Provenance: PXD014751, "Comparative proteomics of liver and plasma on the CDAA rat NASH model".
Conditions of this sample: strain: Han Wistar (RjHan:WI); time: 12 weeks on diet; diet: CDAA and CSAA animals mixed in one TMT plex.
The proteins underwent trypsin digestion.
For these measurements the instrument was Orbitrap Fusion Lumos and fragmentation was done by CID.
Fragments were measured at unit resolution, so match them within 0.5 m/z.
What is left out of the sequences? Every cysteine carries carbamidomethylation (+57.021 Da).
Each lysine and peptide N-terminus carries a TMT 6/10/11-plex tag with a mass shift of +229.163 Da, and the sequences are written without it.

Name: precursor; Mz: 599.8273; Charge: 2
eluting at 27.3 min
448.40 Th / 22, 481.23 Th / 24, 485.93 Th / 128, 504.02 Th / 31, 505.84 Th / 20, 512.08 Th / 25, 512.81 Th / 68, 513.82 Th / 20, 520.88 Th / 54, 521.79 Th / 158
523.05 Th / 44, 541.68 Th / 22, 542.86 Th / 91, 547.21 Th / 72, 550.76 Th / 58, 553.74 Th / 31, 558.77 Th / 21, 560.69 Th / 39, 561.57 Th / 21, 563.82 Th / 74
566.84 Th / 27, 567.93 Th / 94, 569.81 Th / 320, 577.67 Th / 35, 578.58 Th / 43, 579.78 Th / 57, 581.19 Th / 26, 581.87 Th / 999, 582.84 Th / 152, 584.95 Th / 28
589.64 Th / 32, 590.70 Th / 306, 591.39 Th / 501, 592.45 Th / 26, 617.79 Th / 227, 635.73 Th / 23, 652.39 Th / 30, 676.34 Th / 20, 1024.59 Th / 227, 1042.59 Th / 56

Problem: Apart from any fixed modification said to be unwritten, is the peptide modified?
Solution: Modifications to report: none.

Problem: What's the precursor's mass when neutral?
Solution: The m/z less the proton mass (1.00728), all multiplied by 2, is 1197.640 Da.

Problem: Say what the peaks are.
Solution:
y5	547.21
y6	676.34
b3	652.39
b7	1024.59
p-H2O++	590.70

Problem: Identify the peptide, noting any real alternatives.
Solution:
1. HRESGVER - very likely

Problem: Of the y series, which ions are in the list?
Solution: y5 and y6.

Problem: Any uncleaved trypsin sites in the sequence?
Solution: 1 missed, following R2.

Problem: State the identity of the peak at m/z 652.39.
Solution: Ion b3 is the peak at m/z 652.39: the first 3 residues (HRE), charge 1+.

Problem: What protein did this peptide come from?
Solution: Vacuolar protein sorting 13 homolog A (Vps13a, A0A8I5ZVN0), residues 1961 to 1968 (not unique: other genes encoding it, 1).